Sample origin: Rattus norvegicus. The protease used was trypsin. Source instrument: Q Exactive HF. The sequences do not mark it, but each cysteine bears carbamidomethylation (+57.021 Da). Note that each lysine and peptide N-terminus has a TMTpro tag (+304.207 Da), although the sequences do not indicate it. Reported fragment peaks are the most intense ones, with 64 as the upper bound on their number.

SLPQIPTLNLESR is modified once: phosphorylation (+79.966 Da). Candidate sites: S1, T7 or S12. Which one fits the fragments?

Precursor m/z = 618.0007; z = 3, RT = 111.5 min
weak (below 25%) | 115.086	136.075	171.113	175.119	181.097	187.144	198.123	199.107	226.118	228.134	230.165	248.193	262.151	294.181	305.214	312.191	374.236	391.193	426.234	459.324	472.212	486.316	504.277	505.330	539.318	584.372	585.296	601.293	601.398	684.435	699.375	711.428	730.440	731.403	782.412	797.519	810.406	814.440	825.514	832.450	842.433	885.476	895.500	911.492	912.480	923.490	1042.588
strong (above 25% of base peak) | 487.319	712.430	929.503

S1 is the modified position, so the peptide reads S(ph)LPQIPTLNLESR. The evidence from b4 at 810.406, y7 at 832.450 and y8 at 929.503 fits S1 and not T7. The ions b4 at 810.406, y7 at 832.450 and y8 at 929.503 fit S1 and not S12.

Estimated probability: 99%
Matched peaks: 171.113 = internal PT-28; 175.119 = y1; 181.097 = internal PT-18; 198.123 = internal PQ-28; 199.107 = internal PT; 226.118 = internal PQ; 228.134 = internal LN; 262.151 = y2; 294.181 = internal IPT-18; 305.214 = cleaved tag; 312.191 = internal IPT; 391.193 = y3; 426.234 = internal PTLN; 472.212 = b1; 487.319 = b2-98; 504.277 = y4; 539.318 = internal PTLNL; 584.372 = b3-98; 585.296 = b2; 601.293 = y5-17; 712.430 = b4-98; 731.403 = y6; 782.412 = a4; 810.406 = b4; 814.440 = y7-18; 825.514 = b5-98; 832.450 = y7; 895.500 = a5; 911.492 = y8-18; 912.480 = y8-17; 923.490 = b5; 929.503 = y8; 1042.588 = y9